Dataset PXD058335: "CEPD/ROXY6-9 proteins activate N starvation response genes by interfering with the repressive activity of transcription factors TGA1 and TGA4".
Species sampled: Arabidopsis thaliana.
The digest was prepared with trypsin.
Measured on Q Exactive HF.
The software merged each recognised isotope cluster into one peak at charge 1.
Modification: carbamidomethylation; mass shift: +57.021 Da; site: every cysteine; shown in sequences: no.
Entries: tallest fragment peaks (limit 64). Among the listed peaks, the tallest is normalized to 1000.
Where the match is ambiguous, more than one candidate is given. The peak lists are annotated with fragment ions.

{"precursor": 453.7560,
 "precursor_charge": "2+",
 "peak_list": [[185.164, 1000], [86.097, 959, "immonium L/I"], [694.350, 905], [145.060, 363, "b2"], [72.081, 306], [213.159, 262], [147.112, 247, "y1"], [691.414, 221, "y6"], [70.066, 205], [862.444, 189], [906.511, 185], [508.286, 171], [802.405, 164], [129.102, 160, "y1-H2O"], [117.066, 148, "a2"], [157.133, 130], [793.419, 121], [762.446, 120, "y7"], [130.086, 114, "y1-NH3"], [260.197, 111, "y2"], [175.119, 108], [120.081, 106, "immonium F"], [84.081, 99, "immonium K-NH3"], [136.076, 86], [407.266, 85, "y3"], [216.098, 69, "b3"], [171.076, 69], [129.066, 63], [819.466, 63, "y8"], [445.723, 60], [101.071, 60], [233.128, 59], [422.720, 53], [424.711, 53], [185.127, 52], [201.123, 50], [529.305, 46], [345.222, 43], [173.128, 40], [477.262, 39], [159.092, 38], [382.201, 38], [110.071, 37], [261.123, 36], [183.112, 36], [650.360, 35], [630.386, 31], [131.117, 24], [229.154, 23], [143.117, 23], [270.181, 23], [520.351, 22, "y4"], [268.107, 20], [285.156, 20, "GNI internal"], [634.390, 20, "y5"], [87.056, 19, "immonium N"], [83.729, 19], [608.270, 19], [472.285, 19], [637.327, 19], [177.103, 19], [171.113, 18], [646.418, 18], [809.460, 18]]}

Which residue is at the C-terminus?
Lysine (K)

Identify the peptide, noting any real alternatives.
SGAGNIFIK [0.99]

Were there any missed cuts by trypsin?
There are none.

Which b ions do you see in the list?
b2 and b3.